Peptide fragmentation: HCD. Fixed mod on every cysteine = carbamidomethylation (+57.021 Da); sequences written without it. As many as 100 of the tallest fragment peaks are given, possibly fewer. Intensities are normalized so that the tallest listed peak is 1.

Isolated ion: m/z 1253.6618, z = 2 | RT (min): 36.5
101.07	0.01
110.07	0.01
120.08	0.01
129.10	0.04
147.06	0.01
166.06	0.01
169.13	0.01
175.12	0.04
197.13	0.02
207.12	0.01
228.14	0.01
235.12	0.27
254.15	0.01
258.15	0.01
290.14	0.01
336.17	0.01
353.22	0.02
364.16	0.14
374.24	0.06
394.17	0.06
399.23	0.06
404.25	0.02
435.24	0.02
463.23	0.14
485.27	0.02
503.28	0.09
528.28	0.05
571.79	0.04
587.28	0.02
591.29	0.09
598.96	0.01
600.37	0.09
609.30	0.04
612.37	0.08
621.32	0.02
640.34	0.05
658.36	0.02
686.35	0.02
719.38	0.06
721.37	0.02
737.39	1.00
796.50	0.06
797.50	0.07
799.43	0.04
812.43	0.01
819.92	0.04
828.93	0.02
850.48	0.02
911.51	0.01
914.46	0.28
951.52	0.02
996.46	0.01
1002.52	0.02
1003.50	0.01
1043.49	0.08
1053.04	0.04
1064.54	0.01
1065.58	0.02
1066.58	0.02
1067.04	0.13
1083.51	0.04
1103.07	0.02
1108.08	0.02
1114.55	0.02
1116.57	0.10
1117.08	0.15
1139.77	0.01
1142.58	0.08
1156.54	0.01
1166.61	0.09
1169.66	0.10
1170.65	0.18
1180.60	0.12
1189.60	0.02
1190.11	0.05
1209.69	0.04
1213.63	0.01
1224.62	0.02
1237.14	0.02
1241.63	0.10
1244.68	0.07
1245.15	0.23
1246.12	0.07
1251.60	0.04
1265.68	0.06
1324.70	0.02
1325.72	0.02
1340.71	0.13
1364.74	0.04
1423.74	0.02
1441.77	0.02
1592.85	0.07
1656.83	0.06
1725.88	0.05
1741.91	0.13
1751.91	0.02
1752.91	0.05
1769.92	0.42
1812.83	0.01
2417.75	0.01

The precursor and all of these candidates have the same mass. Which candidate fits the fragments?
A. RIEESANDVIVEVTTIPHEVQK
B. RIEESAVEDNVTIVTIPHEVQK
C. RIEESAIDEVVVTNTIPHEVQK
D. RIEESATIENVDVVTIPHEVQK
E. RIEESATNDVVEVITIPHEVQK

Answer C: RIEESAIDEVVVTNTIPHEVQK. How many b and y ions match? 16 for A, 18 for B, 30 for C, 16 for D and 16 for E.

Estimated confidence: 99%
Peak labels:
101.07: imm. Q
110.07: imm. H
129.10: y1-H2O
207.12: PH-CO internal
228.14: VQ internal
235.12: PH internal
258.15: y2-NH3
364.16: PHE internal
374.24: y3
399.23: b3
463.23: PHEV internal
485.27: y4-H2O
503.28: y4
528.28: b4
591.29: PHEVQ internal
621.32: b11++
640.34: y5
686.35: b6
719.38: y6-H2O
721.37: b13++
737.39: y6
799.43: b7
819.92: b15-H2O++
828.93: b15++
850.48: y7
914.46: b8
951.52: y8
1002.52: b18++
1043.49: b9
1065.58: y9
1066.58: y9 M+1
1067.04: b19++
1108.08: b20-NH3++
1116.57: b20++
1117.08: b20++ M+1
1142.58: b10
1166.61: y10
1180.60: b21++
1224.62: b11-NH3
1241.63: b11
1244.68: precursor-H2O++
1245.15: precursor-NH3++
1265.68: y11
1340.71: b12
1364.74: y12
1423.74: b13-H2O
1441.77: b13
1592.85: y14
1656.83: b15
1751.91: b16-H2O
1752.91: b16-NH3
1769.92: b16